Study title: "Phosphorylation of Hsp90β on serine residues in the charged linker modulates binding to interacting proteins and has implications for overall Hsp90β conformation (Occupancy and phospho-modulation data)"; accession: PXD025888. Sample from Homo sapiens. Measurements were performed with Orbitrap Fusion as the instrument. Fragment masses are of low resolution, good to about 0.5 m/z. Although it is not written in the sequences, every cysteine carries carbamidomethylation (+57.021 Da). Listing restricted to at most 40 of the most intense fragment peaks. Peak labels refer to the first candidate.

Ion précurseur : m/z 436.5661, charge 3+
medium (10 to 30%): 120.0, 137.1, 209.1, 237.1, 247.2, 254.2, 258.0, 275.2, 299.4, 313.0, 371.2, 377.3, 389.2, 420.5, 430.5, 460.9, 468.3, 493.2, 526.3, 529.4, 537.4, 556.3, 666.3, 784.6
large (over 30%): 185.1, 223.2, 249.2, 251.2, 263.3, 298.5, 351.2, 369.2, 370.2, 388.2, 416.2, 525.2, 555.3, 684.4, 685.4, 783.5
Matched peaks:
370.2  b3-H2O
684.4  y6
555.3  y5
369.2  y3
263.3  b4(2+)
185.1  y1
388.2  b3
783.5  y7
223.2  a2
685.4  y6 isotope
525.2  b4
251.2  b2
666.3  y6-H2O
556.3  y5 isotope
460.9  y8(2+)
209.1  b5(3+)
784.6  y7 isotope
371.2  b3-H2O isotope
377.3  b6(2+)
313.0  b5(2+)
529.4  y9(2+)
468.3  y4
254.2  y2-H2O or b4-H2O(2+)
430.5  parent-H2O(3+)
526.3  b4 isotope
389.2  b3 isotope
Peptide candidates:
#1 HIHHVESVPSR[Label:13C(6)15N(4)], 99%
PTMs: a heavy SILAC label on R11
Molecular formula: C50[13C]6H88N16[15N]4O16
Calculated mass: 1306.6770 Da
Mass error: -0.4 ppm
Share of listed intensity explained: 76%
Cleavages seen: 8 of 10
Organism: Homo sapiens